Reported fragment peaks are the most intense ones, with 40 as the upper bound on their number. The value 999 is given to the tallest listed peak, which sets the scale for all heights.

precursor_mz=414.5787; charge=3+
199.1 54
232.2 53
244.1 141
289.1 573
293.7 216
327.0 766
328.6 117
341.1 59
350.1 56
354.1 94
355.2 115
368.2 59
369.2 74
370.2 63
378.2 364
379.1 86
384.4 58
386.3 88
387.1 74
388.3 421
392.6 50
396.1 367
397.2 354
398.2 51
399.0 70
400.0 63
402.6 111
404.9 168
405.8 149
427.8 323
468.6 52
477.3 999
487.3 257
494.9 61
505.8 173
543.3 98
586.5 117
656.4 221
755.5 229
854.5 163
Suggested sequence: VSAGEVIVVVGGR
Confidence: secure, 99%
Formula: C54H96N16O17
Error: +0.3 ppm
Bonds covered: 6 of 12
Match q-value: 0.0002
Ion assignments:
232.2 → y2
289.1 → y3
388.3 → y4
487.3 → y5
244.1 → y5++
586.5 → y6
293.7 → y6++
543.3 → b6
656.4 → b7
328.6 → b7++
755.5 → b8
378.2 → b8++
854.5 → b9
427.8 → b9++
477.3 → b10++
505.8 → b11++
369.2 → b8-H2O++

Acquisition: Sample details: run type: fraction series; organism: Methanosaeta and Candidatus Velamenicoccus archaeovorus (enrichment culture); material: cells; medium: methanogenic medium with limonene as carbon source; extract: 10 000 S pellet (10kS cells); fraction: gel slice 01. Proteins were proteolysed with trypsin. The instrument was LTQ Orbitrap Velos, and the fragmentation method was CID. Fragments were measured at unit resolution, so match them within 0.5 m/z.